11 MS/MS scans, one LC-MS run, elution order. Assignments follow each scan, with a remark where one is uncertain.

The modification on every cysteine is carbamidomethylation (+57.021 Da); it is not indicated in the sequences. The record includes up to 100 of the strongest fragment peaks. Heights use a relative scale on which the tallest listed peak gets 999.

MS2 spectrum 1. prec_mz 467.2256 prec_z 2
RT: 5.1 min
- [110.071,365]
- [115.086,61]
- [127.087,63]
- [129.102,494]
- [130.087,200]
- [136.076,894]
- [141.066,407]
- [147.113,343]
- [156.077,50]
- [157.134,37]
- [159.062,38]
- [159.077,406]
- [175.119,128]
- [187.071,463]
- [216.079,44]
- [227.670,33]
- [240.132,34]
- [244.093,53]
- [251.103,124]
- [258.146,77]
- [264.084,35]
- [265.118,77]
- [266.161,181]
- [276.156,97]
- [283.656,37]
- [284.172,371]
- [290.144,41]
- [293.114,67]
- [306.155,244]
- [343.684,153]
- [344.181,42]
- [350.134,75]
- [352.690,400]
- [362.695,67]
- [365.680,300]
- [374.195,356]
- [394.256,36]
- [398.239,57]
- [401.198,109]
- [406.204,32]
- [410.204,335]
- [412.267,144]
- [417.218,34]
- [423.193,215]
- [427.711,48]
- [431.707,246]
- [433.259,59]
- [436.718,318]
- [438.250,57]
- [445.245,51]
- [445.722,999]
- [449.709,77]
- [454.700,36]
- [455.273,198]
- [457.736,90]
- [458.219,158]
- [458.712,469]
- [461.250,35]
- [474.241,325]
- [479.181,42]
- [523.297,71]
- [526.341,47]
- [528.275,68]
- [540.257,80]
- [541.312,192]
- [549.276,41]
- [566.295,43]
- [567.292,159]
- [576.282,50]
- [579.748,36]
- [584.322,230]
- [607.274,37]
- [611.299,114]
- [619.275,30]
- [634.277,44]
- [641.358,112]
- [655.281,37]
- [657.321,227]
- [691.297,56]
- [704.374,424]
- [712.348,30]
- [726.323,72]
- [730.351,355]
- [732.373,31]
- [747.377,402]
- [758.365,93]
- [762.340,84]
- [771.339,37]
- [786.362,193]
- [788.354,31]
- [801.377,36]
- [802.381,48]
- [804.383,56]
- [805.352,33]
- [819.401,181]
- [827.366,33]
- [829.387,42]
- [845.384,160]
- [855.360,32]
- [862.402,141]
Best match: ADYEK(+43.01)HK
Est. probability: 85%
Could also be: none of these (confidence 15%)
Modifications: carbamylation on K5
Formula: C40H60N12O14
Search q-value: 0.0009
Peak annotations: 110.071 imm. H, 129.102 y1-18, 130.087 y1-17, 136.076 imm. Y, 147.113 y1, 159.077 a2, 187.071 b2, 265.118 int(YE-28), 266.161 y2-18, 283.656 y4-18(2+), 284.172 y2, 293.114 int(YE), 350.134 b3, 365.680 y5-17(2+), 374.195 y5(2+), 423.193 y6-17(2+), 431.707 y6(2+), 438.250 y3-17, 455.273 y3, 458.219 precursor-18(2+), 458.712 precursor-17(2+), 479.181 b4, 566.295 y4-18, 567.292 y4-17, 584.322 y4, 730.351 y5-17, 747.377 y5, 845.384 y6-17, 862.402 y6

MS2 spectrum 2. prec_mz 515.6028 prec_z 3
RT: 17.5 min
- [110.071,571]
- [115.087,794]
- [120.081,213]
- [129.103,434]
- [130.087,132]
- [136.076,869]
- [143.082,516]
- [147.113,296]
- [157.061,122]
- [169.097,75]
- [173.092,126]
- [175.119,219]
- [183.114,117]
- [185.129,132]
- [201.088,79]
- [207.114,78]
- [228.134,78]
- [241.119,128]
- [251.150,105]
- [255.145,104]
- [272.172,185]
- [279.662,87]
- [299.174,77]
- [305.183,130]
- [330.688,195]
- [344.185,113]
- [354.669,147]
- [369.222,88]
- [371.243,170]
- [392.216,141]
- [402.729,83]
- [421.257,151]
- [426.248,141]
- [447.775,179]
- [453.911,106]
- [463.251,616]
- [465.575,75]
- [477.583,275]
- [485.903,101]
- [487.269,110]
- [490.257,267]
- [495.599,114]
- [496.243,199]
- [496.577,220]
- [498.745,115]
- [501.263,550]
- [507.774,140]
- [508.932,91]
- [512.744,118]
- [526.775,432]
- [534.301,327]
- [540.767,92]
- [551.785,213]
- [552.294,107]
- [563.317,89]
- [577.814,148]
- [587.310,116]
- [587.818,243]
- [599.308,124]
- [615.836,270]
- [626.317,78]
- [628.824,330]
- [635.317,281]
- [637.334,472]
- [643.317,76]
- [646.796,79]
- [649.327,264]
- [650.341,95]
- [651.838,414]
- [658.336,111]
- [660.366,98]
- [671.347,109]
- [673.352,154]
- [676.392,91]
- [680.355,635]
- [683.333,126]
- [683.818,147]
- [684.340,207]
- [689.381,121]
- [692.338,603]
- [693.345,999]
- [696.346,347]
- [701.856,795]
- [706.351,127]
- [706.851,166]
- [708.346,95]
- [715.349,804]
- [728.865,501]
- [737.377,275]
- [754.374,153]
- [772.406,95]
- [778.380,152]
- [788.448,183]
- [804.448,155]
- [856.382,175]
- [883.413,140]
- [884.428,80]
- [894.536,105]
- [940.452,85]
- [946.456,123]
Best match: AAEK(+43.01)RPAEDYVPR
Est. probability: 90%
Modifications: carbamylation on K4
Formula: C66H105N21O22
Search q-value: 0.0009
Peak annotations: 115.087 a2, 136.076 imm. Y, 143.082 b2, 175.119 y1, 255.145 y2-17, 272.172 y2, 371.243 y3, 534.301 y4, 551.785 y9(2+), 628.824 y10-17(2+), 637.334 y10(2+), 649.327 y5, 693.345 y11-17(2+), 701.856 y11(2+), 728.865 y12-17(2+), 737.377 y12(2+), 778.380 y6, 946.456 y8

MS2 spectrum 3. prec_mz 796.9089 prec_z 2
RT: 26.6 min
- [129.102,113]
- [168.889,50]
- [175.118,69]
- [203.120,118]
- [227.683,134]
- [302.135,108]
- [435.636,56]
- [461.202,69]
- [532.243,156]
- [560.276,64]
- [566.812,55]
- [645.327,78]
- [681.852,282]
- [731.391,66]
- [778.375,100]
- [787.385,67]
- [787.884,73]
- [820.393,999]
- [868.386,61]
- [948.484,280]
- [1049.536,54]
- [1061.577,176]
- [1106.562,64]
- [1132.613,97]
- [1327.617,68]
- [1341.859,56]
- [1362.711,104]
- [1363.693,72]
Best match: MVTEALKPYSSGGPR
Est. probability: 99%
Modifications: none
Formula: C69H113N19O22S
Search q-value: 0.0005
Cleavage: one end was not made by the enzyme
Peak annotations: 175.118 y1, 203.120 a2, 302.135 int(TEA), 461.202 b4, 532.243 b5, 560.276 y6, 566.812 y11(2+), 645.327 b6, 681.852 y13(2+), 731.391 y14(2+), 820.393 y8, 948.484 y9, 1061.577 y10, 1132.613 y11, 1362.711 y13

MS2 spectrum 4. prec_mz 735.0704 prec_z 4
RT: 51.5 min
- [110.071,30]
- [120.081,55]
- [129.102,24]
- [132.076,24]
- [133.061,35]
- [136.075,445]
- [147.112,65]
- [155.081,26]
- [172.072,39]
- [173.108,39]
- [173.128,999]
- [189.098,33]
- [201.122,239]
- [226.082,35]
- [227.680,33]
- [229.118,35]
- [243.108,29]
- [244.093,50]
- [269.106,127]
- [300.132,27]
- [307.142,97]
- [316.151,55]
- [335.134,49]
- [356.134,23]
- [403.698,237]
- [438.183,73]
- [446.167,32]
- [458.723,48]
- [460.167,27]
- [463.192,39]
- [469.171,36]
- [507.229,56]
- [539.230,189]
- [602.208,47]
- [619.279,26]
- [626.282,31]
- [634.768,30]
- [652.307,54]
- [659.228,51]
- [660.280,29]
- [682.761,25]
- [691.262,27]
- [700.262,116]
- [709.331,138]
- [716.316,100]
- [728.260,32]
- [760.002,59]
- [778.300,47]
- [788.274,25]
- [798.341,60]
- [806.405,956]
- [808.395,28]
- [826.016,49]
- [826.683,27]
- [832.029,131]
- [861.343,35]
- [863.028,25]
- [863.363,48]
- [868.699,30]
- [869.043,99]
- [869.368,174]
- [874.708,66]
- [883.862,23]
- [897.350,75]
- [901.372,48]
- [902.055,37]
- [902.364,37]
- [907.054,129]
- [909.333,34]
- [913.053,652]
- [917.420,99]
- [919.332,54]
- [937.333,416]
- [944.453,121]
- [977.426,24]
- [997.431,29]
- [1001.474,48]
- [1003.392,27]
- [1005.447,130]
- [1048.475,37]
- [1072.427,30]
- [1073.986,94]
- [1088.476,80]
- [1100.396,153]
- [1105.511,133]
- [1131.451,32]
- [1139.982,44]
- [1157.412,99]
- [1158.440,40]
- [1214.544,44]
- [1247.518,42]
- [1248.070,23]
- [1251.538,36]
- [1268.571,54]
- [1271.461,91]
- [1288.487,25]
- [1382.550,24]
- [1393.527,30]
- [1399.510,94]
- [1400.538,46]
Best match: FQESNKMHSMNGFMYGNQPGLTMCK
Est. probability: 90%
Modifications: only the fixed ones
Formula: C124H189N35O38S5
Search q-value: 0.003
Cleavage: one end was not made by the enzyme
Peak annotations: 110.071 imm. H, 120.081 imm. F, 129.102 y1-18, 136.075 imm. Y, 147.112 y1, 300.132 int(GNQ), 307.142 y2, 335.134 int(YGN), 403.698 y7(2+), 438.183 y3, 458.723 y8-18(2+), 463.192 int(YGNQ), 539.230 y4, 626.282 y11-17(2+), 652.307 y5, 660.280 int(PGLTMC), 709.331 y6, 917.420 y8-17, 1088.476 y10-17, 1105.511 y10, 1251.538 y11-17, 1268.571 y11

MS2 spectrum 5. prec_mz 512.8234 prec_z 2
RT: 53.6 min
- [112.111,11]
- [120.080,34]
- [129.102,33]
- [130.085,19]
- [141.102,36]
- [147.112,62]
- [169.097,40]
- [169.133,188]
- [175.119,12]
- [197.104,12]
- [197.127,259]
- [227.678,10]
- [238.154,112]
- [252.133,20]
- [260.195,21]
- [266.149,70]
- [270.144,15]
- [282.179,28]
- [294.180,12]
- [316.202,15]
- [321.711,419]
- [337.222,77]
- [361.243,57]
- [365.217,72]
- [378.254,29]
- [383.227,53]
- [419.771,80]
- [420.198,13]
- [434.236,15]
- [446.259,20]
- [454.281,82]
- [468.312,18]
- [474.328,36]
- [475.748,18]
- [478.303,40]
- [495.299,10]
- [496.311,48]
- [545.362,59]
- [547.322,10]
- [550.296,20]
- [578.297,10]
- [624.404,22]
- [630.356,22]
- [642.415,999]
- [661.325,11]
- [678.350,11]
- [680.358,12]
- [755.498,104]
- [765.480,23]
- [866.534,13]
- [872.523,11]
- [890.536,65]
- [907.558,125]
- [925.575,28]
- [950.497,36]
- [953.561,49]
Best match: VST(-18.01)LPAITLK
Est. probability: 75%
Could also be: VS(-18.01)TLPAITLK (confidence 15%)
The doubt is over which residue is modified.
Peak annotations, assuming the first: 129.102 y1-18, 130.085 y1-17, 147.112 y1, 169.097 b2-18, 169.133 int(T(-18.01)L-28), 197.127 int(T(-18.01)L), 252.133 b3-18, 260.195 y2, 270.144 b3, 282.179 int(LPA), 294.180 int(T(-18.01)LP), 321.711 y6(2+), 361.243 y3, 365.217 b4-18, 378.254 y7(2+), 383.227 b4, 419.771 y8(2+), 454.281 y9-18(2+), 474.328 y4, 496.311 int(PAITL), 545.362 y5, 624.404 y6-18, 642.415 y6, 755.498 y7, 907.558 y9-18, 925.575 y9

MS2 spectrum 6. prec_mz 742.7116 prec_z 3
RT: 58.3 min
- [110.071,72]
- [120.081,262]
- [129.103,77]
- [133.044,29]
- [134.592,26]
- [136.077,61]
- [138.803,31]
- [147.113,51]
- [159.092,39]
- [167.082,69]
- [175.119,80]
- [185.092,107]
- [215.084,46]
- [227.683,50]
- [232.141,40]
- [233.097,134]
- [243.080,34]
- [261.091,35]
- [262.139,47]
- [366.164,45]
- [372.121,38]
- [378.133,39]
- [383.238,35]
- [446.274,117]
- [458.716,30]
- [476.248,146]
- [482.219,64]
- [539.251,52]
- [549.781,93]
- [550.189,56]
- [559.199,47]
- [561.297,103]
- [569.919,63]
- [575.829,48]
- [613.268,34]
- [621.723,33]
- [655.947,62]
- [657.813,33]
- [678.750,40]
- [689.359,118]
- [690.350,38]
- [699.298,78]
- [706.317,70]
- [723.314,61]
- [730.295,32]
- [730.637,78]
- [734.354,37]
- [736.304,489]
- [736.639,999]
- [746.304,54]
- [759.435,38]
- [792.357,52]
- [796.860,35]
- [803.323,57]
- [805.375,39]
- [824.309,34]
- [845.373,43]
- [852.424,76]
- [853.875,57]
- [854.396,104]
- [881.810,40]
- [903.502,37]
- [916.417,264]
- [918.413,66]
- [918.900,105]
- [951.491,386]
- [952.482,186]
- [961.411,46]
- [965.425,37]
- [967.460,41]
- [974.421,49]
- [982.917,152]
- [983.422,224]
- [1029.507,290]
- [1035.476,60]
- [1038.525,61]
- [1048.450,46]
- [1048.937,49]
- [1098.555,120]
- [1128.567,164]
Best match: FTDHGSTGILVFPNEDLHVK
Est. probability: 90%
Modifications: none
Formula: C101H152N26O31
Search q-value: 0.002
Cleavage: one end was not made by the enzyme
Peak annotations: 110.071 imm. H, 120.081 imm. F, 129.103 y1-18, 147.113 y1, 383.238 y3, 458.716 b9(2+), 476.248 y8(2+), 549.781 y9(2+), 706.317 int(PNEDLH), 746.304 b7, 803.323 b8, 916.417 b9, 951.491 y8, 1029.507 b10, 1098.555 y9, 1128.567 b11

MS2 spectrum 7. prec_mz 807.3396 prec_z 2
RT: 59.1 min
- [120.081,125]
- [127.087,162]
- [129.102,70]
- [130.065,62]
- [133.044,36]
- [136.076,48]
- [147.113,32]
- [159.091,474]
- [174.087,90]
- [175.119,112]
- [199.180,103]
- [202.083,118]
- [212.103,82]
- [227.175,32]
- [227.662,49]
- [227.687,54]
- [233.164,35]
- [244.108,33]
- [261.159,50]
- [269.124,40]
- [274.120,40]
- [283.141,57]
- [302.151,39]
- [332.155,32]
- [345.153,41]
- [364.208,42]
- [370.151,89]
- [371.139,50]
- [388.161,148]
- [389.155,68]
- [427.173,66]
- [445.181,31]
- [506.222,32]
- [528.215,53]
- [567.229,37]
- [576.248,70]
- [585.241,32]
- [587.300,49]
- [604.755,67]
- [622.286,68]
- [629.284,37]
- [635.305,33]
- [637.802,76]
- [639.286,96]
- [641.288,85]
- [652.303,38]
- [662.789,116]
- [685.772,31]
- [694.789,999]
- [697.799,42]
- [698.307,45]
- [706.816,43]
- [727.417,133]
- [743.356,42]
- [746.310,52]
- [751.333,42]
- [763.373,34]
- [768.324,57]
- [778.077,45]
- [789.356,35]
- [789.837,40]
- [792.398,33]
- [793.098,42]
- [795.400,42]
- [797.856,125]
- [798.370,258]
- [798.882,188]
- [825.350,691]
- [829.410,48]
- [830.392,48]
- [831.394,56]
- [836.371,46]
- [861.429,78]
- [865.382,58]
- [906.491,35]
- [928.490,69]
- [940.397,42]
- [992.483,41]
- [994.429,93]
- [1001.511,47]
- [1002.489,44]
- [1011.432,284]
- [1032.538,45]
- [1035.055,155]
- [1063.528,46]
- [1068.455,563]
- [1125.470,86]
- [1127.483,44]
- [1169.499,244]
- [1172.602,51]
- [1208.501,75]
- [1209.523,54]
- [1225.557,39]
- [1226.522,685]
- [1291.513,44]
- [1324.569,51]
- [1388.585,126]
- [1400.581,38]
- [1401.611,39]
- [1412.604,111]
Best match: NSWGTGWGEN(-17.03)GYFR
Est. probability: 70%
Could also be: none of these (confidence 30%)
Peak annotations: 120.081 imm. F, 136.076 imm. Y, 159.091 imm. W, 174.087 a2, 175.119 y1, 202.083 b2, 244.108 int(WG), 274.120 int(SW), 345.153 int(WGT), 370.151 b3-18, 371.139 b3-17, 388.161 b3, 427.173 b4-18, 445.181 b4, 506.222 y8(2+), 528.215 b5-18, 576.248 y10-18(2+), 585.241 b6-18, 604.755 y11-18(2+), 639.286 y5, 697.799 y12-18(2+), 698.307 y12-18(2+) M+1, 768.324 y6, 825.350 y7, 1011.432 y8, 1068.455 y9, 1169.499 y10, 1208.501 y11-18, 1226.522 y11, 1412.604 y12

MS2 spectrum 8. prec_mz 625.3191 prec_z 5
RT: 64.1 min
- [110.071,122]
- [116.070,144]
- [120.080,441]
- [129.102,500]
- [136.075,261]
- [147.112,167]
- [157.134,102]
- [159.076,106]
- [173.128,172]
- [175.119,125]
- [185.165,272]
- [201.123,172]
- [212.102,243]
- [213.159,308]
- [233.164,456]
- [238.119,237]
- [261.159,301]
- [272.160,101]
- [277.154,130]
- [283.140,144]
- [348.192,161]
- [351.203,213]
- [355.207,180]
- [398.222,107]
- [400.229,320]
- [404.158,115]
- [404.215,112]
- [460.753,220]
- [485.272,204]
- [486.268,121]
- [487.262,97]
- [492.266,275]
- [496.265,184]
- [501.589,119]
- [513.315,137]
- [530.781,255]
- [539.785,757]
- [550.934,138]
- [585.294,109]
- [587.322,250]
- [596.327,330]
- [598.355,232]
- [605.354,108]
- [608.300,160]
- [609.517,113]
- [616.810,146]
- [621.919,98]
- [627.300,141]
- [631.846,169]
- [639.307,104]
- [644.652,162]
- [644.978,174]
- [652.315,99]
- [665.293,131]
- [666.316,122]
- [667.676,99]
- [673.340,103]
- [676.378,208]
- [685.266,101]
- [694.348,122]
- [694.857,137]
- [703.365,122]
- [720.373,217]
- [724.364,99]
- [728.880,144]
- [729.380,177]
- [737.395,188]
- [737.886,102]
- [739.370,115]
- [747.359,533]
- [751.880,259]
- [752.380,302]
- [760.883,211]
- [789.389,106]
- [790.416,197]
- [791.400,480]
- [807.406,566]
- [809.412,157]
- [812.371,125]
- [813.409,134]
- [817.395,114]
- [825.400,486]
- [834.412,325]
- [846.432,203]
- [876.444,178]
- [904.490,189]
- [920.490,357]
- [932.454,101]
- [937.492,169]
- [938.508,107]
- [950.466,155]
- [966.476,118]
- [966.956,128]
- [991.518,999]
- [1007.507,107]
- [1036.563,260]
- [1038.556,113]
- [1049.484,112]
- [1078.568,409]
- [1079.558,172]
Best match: KVADALT(-18.01)NAVAHVDDM(+15.99)PNALSALSDLHAHK
Est. probability: 85%
Could also be: none of these (confidence 15%)
Modifications: dehydration on T7 and oxidation on M16
Formula: C134H216N40O44S
Peak annotations: 110.071 imm. H, 129.102 y1-18, 147.112 y1, 159.076 int(SA), 173.128 int(LS-28), 201.123 int(LS), 212.102 int(PN), 272.160 int(ALS), 283.140 int(PNA), 355.207 y3, 398.222 b8(2+), 404.215 y7(2+), 460.753 y8(2+), 485.272 b5, 487.262 y9-18(2+), 492.266 y4, 496.265 y9(2+), 501.589 b15(3+), 530.781 y10-18(2+), 539.785 y10(2+), 587.322 b12(2+), 596.327 y11(2+), 598.355 b6, 605.354 y5, 621.919 precursor-17(5+), 631.846 y12(2+), 644.652 b19(3+), 703.365 y6-17, 720.373 y6, 728.880 y14-17(2+), 729.380 y14-17(2+) M+1, 737.395 y14(2+), 751.880 b15(2+), 752.380 b15(2+) M+1, 789.389 y7-18, 807.406 y7, 825.400 b16(2+), 920.490 y8, 966.476 b19(2+), 966.956 y18-17(2+), 991.518 y9, 1036.563 b11, 1078.568 y10

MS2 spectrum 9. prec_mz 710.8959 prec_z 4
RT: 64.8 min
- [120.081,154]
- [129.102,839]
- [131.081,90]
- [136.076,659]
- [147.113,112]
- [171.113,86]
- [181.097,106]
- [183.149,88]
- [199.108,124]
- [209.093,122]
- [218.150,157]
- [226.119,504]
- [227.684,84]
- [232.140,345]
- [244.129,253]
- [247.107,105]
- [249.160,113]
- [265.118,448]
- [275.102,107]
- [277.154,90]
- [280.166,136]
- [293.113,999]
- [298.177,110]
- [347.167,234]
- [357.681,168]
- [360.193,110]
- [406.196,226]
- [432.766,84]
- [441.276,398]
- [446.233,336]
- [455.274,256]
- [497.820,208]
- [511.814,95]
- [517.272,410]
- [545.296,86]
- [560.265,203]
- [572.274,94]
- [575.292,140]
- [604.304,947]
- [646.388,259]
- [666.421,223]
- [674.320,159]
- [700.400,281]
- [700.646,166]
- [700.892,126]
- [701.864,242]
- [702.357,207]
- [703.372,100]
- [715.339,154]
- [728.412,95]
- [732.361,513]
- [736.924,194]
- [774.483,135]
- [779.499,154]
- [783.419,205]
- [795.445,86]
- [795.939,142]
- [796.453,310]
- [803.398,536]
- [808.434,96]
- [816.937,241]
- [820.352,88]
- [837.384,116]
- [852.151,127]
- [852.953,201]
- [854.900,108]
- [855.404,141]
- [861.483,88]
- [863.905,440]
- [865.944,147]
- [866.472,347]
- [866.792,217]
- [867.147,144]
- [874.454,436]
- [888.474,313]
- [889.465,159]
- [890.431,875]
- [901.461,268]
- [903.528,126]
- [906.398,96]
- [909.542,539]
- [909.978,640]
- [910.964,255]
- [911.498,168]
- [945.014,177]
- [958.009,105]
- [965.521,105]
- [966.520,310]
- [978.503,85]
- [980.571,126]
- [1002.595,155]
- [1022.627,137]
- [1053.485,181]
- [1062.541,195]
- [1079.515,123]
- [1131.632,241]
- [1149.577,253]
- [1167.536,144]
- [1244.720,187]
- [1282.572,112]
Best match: DKPLKDVIIADCGK(+43.01)IEVEKPFAIAK
Est. probability: 85%
Could also be: none of these (confidence 15%)
Modifications: carbamylation on K14
Formula: C128H214N32O38S
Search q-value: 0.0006
Peak annotations: 120.081 imm. F, 129.102 y1-18, 147.113 y1, 218.150 y2, 226.119 b2-18, 244.129 b2, 455.274 b8(2+), 511.814 b9(2+), 646.388 y6, 666.421 int(PLKDVI), 728.412 y13-17(2+), 736.924 y13(2+), 774.483 y7, 796.453 b7, 808.434 y14-17(2+), 816.937 y14(2+), 865.944 y15-17(2+), 866.472 y23(3+), 874.454 y15(2+), 901.461 y16-17(2+), 903.528 y8, 909.542 b8, 909.978 y16(2+), 958.009 y17-17(2+), 966.520 y17(2+), 1002.595 y9, 1022.627 b9, 1131.632 y10, 1244.720 y11

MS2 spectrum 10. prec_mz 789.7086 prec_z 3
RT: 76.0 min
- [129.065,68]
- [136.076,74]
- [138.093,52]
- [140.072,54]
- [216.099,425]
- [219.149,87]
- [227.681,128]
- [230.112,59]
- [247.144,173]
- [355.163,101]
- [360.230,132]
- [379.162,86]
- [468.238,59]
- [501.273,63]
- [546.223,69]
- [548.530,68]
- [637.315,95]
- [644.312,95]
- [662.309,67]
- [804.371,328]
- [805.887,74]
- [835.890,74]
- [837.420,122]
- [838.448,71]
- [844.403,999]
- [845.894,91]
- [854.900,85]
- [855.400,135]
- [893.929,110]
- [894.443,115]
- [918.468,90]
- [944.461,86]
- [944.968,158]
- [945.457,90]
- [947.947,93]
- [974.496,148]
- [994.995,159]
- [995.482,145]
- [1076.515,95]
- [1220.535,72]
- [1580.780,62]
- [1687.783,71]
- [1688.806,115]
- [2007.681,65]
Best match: TNYTTVPQELMDHSISPFMR
Est. probability: 90%
Modifications: none
Formula: C103H159N27O33S2
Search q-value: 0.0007
Cleavage: one end was not made by the enzyme
Peak annotations: 136.076 imm. Y, 216.099 b2, 355.163 int(PQE), 379.162 b3, 637.315 y5, 662.309 b6-18, 835.890 y14-17(2+), 837.420 y7, 844.403 y14(2+), 893.929 y15(2+), 944.461 y16(2+), 944.968 y16(2+) M+1, 974.496 y8, 994.995 y17(2+), 1076.515 y18(2+), 1220.535 y10, 1687.783 y14

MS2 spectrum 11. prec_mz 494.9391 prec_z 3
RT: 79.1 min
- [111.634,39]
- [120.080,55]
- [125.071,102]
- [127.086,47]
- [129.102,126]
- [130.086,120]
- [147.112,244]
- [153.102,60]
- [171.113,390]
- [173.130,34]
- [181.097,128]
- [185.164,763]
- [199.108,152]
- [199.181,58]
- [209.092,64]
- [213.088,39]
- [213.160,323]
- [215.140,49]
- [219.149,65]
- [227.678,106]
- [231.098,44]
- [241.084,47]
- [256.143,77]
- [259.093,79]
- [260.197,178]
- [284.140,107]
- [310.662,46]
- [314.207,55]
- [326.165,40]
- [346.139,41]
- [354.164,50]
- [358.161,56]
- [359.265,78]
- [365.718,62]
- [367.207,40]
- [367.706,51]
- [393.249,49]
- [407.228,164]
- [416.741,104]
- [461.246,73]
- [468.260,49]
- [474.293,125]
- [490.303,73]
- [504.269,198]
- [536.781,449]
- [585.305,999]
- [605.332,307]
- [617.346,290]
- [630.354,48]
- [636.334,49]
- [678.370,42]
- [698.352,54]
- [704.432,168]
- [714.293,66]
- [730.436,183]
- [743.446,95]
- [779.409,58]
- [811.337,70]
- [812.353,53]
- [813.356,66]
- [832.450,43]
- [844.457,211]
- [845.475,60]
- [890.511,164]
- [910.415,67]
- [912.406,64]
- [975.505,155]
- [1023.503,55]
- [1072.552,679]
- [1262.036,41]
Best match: VLTPPMGT(-18.01)VMDVLK
Est. probability: 85%
Could also be: none of these (confidence 15%)
Modifications: dehydration on T8
Formula: C67H115N15O18S2
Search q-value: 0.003
Peak annotations: 129.102 y1-18, 130.086 y1-17, 147.112 y1, 171.113 int(TP-28), 181.097 int(TP-18), 185.164 a2, 199.108 int(TP), 213.160 b2, 215.140 int(LT), 260.197 y2, 314.207 b3, 359.265 y3, 393.249 b4-18, 474.293 y4, 490.303 b5-18, 536.781 y10(2+), 585.305 y11(2+), 605.332 y5, 678.370 b7-18, 779.409 b8, 844.457 y8, 975.505 y9, 1072.552 y10

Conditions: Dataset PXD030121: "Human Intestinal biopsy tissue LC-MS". Sample species: Homo sapiens. Proteomic analysis of colon biopsy tissue from ulcerative colitis patients, comparing responders and non-responders to infliximab, and severe versus mild disease without infliximab history. The aim is to identify candidate drug targets and predictors of non-response to infliximab. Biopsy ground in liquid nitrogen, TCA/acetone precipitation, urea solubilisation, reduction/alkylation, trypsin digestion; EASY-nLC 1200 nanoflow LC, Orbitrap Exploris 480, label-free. Digestion: trypsin. These are HCD spectra acquired on Orbitrap Exploris 480.